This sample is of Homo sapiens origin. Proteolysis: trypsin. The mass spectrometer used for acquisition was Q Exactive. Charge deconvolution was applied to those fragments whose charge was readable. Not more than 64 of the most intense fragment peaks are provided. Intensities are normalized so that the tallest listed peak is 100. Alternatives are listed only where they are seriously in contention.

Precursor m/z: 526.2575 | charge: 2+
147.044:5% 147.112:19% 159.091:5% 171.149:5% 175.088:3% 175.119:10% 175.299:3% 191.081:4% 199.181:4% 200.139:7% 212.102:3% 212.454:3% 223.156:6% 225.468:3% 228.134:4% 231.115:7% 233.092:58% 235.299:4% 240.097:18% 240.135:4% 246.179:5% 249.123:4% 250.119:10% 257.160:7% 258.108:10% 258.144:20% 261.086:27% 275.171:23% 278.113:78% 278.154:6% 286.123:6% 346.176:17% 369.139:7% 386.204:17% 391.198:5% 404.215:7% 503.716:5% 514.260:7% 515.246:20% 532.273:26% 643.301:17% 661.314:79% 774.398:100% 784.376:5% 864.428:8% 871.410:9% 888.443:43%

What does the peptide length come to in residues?
Its length is 8 residues.

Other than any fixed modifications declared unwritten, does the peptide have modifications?
No, none.

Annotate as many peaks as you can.
147.112 (y1), 200.139 (NI-28 internal), 228.134 (NI internal), 240.097 (EQ-18 internal), 250.119 (a2), 257.160 (y2-18), 258.108 (EQ internal), 258.144 (y2-17), 261.086 (b2-17), 275.171 (y2), 278.113 (b2), 386.204 (y3-18), 391.198 (b3), 404.215 (y3), 514.260 (y4-18), 515.246 (y4-17), 532.273 (y4), 643.301 (y5-18), 661.314 (y5), 774.398 (y6), 871.410 (y7-17), 888.443 (y7)

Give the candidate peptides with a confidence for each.
YNIEQEQK - very high

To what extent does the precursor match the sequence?
The calculated m/z comes out at 526.2564, for an error of +2.1 ppm.

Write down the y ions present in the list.
y1, y2, y3, y4, y5, y6 and y7.